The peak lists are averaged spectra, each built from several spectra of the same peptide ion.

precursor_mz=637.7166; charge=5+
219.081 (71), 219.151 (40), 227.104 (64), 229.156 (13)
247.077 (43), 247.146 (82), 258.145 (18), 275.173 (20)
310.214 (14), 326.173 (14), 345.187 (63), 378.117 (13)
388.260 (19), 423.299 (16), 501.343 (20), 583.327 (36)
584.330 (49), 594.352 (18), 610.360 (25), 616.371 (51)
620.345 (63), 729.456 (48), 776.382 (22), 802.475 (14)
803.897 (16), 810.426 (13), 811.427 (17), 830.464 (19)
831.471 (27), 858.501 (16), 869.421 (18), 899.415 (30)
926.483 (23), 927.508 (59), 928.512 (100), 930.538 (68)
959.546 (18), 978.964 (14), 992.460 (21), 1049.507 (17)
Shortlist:
* DMMIEILRDEEGHIDWLETELDLIQK (90%)
Modified residues: none
Molecular formula: C139H222N34O47S2
Protein match: Bacterioferritin (bfr, P0ABD3)
Stretches of unproven order: D1-M2, I4-D15, L17-E18, Q25-K26
Annotation:
219.08 a2
247.08 b2
258.15 y2-17
275.17 y2
378.12 b3
388.26 y3
501.34 y4
616.37 y5
729.46 y6
858.50 y7
899.42 b15(2+)
959.55 y8
992.46 b16(2+)

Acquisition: Origin (species): Escherichia coli. Fragmentation was carried out by HCD.